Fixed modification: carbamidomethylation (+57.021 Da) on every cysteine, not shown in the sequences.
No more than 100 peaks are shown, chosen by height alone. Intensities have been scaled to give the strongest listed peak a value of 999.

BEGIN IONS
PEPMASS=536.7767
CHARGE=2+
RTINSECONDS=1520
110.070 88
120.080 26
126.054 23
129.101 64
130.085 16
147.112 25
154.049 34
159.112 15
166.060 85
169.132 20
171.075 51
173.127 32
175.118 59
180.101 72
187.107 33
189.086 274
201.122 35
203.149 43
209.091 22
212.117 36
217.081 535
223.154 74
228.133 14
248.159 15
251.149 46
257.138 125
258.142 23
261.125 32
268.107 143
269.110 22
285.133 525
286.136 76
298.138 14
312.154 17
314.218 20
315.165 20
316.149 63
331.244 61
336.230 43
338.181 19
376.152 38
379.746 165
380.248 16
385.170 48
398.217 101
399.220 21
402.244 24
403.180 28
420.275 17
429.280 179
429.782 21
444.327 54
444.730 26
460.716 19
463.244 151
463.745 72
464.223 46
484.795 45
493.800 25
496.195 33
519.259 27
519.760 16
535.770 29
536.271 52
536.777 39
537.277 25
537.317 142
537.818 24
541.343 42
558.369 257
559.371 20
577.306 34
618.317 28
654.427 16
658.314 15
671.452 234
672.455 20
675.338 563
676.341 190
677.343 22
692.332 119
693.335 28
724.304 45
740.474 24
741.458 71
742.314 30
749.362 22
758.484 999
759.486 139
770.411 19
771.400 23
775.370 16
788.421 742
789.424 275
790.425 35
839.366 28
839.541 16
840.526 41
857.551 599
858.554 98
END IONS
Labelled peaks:
- y1 +R, 175.118
- y3 +NI, 402.244
- y5 +SE, 618.317
- y6 +G, 675.338
- y7 +I, 788.421
- y8^2+ +H, 463.244
- b2 +FH, 285.133
- b3 +I, 398.217
- y6-17, 658.314
- y7-18, 770.411
- y7-17, 771.400
- a2, 257.138
- parent^2+, 536.777
- internal IGS, 258.142
- imm. H, 110.070
- imm. F, 120.080
- b2 isotope, 286.136
- b3 isotope, 399.220
- y8^2+ isotope, 463.745
- parent^2+ isotope, 537.277
- y6 isotope, 676.341
- y6 2nd isotope, 677.343
- y7 isotope, 789.424
- y7 2nd isotope, 790.425
Proposed peptides:
- FHIGSENIR (0.99)
Theoretical neutral mass: 1071.5461 Da
Intensity explained: 35%
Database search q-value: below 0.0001
Precursor neutral mass: 1071.539 Da

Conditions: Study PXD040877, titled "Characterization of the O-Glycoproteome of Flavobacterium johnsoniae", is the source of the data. Biological source: Flavobacterium johnsoniae UW101. The sample was digested using trypsin. Instrument | Orbitrap Fusion Lumos.